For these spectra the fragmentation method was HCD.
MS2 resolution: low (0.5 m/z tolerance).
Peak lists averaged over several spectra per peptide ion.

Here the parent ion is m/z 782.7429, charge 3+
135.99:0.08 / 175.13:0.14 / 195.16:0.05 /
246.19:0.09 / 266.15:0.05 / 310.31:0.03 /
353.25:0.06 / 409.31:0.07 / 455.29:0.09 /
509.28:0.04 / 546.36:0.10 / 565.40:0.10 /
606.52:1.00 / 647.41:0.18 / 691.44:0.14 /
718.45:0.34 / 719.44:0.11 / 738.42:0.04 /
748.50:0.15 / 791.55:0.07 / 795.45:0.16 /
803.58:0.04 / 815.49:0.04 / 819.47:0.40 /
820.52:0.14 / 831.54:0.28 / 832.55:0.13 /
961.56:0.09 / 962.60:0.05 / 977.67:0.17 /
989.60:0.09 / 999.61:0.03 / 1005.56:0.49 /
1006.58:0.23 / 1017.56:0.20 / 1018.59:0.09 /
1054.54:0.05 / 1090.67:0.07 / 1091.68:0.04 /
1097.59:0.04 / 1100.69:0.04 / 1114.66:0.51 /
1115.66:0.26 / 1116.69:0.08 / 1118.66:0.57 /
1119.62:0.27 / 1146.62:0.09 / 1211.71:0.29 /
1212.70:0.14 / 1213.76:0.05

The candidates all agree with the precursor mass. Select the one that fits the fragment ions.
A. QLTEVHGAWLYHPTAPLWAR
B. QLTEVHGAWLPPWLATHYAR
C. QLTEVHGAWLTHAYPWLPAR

B, which is QLTEVHGAWLPPWLATHYAR. The number of matched b and y ions is 7 for A, 14 for B and 6 for C.

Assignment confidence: confident, 99%
Peak identities:
175.13: y1
246.19: y2
409.31: y3
455.29: b4-NH3
509.28: y8^2
546.36: y4
606.52: y10^2
647.41: y5
691.44: b6-NH3
718.45: y6
719.44: y6 isotope
748.50: b7-NH3
791.55: y13^2
819.47: b8-NH3 or y14^2
831.54: y7
832.55: y7 isotope
999.61: y8-H2O
1005.56: b9-NH3
1006.58: b9-NH3 isotope
1017.56: y8
1018.59: y8 isotope
1097.59: y9-NH3
1100.69: y19-H2O^2
1114.66: y9
1115.66: y9 isotope
1211.71: y10
1212.70: y10 isotope